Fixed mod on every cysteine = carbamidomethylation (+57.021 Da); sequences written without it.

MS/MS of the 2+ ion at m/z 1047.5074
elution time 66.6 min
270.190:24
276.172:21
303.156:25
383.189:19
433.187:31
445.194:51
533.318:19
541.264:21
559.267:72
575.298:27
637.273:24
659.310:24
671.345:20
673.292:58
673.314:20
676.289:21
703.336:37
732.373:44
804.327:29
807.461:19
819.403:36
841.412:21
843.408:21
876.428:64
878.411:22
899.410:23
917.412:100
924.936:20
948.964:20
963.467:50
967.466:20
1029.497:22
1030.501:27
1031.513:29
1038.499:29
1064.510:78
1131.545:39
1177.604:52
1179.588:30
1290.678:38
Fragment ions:
  445.194 b4
  673.314 b6
  732.373 y7
  804.327 b7
  819.403 y8
  876.428 y9
  899.410 b8-H2O
  917.412 b8
  963.467 y10
  1030.501 b9
  1031.513 b9 isotope
  1038.499 precursor-H2O^2
  1064.510 y11
  1131.545 b10
  1177.604 y12
  1290.678 y13
ID: SLEDIDMLLTSGSAEGSLQK, 90%
Modifications: none | Calculated monoisotopic mass: 2093.0198 Da | Intensity explained: 53% | Backbone bonds with an ion: 9 of 19 | Observed mass: 2093.000 Da | Order taken from the database: S1-D4, I5-D6, A14-K20

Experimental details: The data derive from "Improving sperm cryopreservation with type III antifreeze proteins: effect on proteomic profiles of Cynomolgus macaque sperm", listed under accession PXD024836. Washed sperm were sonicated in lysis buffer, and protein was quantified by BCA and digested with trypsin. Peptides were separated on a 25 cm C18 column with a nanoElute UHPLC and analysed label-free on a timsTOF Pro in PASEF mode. Sample details: organism: Macaca fascicularis; material: sperm. Cleavage enzyme: trypsin. These spectra were measured on timsTOF Pro.